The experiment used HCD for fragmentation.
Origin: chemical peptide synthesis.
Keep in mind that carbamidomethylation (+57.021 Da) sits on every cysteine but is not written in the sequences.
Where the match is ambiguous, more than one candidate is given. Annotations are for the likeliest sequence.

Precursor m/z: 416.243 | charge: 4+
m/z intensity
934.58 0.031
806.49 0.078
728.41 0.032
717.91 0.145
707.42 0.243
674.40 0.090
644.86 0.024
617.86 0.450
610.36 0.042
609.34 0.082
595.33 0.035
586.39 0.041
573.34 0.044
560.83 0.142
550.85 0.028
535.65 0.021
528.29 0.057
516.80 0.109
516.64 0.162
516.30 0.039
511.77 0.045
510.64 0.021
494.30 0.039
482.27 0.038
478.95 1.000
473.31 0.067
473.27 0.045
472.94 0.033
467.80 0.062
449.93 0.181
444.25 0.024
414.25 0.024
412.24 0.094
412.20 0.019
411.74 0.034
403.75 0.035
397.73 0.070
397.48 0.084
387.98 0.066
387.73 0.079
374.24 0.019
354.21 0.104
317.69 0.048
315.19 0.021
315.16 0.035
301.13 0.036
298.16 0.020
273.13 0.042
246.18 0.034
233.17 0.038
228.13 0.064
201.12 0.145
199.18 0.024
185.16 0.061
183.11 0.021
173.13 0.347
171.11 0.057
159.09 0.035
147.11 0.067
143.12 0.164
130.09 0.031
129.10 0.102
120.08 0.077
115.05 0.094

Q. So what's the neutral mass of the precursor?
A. It is 1660.943 Da, since (m/z − 1.00728) × 4 gives that value.

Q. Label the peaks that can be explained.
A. 147.11 -> y1 +K, 246.18 -> y2 +V, 374.24 -> y3 +Q, 473.31 -> y4 +V, 610.36 -> y5 +H, 707.42 -> y6 +P, 354.21 -> y6 2+, 806.49 -> y7 +V, 403.75 -> y7 2+, 934.58 -> y8 +K, 467.80 -> y8 2+, 560.83 -> y9 2+ +W, 617.86 -> y10 2+ +N, 412.24 -> y10 3+, 674.40 -> y11 2+ +L, 449.93 -> y11 3+, 717.91 -> y12 2+ +S, 478.95 -> y12 3+, 516.64 -> y13 3+ +L, 387.73 -> y13 4+, 535.65 -> y14 3+ +G, 115.05 -> b2 +GG, 228.13 -> b3 +L, 315.16 -> b4 +S, 595.33 -> b11 2+, 644.86 -> b12 2+ +V, 129.10 -> y1-H2O, 130.09 -> y1-NH3, 609.34 -> y10-NH3 2+, 411.74 -> parent-H2O 4+, 143.12 -> int(GL-CO), 171.11 -> int(GL), 173.13 -> int(LS-CO), 183.11 -> int(LS-H2O), 201.12 -> int(LS), 273.13 -> int(NW-CO), 301.13 -> int(NW), 414.25 -> int(WKV), 528.29 -> int(NWKV), 159.09 -> W immonium, 387.98 -> y13 4+ iso1

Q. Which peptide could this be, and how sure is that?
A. {"GGLSLNWKVPHVQVK": 0.99}